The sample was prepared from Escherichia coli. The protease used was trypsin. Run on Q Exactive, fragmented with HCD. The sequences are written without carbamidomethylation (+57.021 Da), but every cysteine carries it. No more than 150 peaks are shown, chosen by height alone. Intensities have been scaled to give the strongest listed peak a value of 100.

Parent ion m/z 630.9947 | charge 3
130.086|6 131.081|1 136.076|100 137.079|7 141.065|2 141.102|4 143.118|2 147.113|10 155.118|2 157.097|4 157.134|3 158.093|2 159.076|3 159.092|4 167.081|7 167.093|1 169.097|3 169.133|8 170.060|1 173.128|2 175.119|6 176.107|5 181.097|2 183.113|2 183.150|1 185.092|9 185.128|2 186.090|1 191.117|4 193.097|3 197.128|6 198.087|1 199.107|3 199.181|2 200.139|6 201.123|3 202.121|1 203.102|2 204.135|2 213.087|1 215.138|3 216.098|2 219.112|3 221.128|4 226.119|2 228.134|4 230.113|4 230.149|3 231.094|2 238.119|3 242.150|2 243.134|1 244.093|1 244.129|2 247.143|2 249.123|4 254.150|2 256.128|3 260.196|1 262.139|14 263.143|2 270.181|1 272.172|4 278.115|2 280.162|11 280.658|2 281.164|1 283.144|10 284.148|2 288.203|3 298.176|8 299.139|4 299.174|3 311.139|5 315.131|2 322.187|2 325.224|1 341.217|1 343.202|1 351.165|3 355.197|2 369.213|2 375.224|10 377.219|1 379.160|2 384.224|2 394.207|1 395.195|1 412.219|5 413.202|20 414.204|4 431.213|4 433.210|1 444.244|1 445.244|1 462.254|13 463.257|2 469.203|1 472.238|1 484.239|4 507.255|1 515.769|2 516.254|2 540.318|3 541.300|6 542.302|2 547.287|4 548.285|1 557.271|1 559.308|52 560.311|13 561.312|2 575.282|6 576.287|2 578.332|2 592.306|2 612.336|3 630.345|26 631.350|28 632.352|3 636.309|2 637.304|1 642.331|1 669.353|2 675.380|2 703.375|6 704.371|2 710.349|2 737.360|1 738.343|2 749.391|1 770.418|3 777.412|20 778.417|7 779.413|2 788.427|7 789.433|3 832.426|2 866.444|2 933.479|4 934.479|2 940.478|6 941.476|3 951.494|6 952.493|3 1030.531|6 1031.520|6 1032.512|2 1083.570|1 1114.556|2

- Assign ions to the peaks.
  147.113 y(1)+
262.139 y(2)+
375.224 y(3)+
462.254 y(4)+
559.308 y(5)+
777.412 y(7)+
940.478 y(8)+
548.285 y(15)+++
249.123 b(2)+
377.219 b(3)+
788.427 b(8)+
951.494 b(9)+
1114.556 b(10)+
130.086 y(1)-NH3+
244.129 y(2)-H2O+
444.244 y(4)-H2O+
541.300 y(5)-H2O+
612.336 y(6)-H2O+
770.418 b(8)-H2O+
933.479 b(9)-H2O+
221.128 a(2)+
131.081 internal TG-CO
141.065 internal TG-H2O
141.102 internal AP-CO
157.097 internal PS-CO
159.076 internal TG
167.081 internal PS-H2O
169.097 internal AP
169.133 internal PV-CO
173.128 internal VT-CO
183.113 internal VT-H2O
185.092 internal PS
191.117 internal FA-CO
197.128 internal PV
198.087 internal TGG-H2O
201.123 internal VT
216.098 internal TGG
219.112 internal FA
230.149 internal TK
238.119 internal APS-H2O
256.128 internal APS
278.115 internal GGY
283.144 internal YF-CO
298.176 internal PVT
311.139 internal YF
325.224 internal KPV
355.197 internal PVTG
369.213 internal APSL
379.160 internal TGGY
412.219 internal PVTGG
413.202 internal PSLD
575.282 internal PVTGGY
136.076 imm(Y)
137.079 imm(Y) isotope
263.143 y(2)+ isotope
284.148 internal YF-CO isotope
414.204 internal PSLD isotope
463.257 y(4)+ isotope
542.302 y(5)-H2O+ isotope
560.311 y(5)+ isotope
561.312 y(5)+ 2nd isotope
576.287 internal PVTGGY isotope
778.417 y(7)+ isotope
789.433 b(8)+ isotope
934.479 b(9)-H2O+ isotope
941.476 y(8)+ isotope
952.493 b(9)+ isotope

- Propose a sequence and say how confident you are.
  1) FTKPVTGGYYFAPSLDK [confident]